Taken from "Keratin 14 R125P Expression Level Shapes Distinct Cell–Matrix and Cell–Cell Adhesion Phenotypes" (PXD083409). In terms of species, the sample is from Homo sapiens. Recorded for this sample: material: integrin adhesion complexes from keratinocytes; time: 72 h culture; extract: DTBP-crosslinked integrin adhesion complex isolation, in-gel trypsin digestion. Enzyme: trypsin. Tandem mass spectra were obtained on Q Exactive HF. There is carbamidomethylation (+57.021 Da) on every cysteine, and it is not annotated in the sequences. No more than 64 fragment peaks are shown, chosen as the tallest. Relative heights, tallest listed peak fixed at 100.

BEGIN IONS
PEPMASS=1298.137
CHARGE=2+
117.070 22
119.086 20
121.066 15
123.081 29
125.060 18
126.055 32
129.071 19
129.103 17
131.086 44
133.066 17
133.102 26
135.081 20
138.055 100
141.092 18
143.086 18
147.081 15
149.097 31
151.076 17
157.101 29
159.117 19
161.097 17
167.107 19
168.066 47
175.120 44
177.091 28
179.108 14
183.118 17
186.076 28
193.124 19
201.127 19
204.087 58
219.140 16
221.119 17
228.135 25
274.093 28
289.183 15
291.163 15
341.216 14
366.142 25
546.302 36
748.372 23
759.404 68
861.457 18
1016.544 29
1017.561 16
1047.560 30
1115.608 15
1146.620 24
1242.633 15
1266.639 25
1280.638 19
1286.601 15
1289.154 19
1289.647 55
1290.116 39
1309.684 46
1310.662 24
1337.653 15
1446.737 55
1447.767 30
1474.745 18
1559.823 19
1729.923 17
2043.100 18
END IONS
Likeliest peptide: no reliable match
Observed mass: 2594.259 Da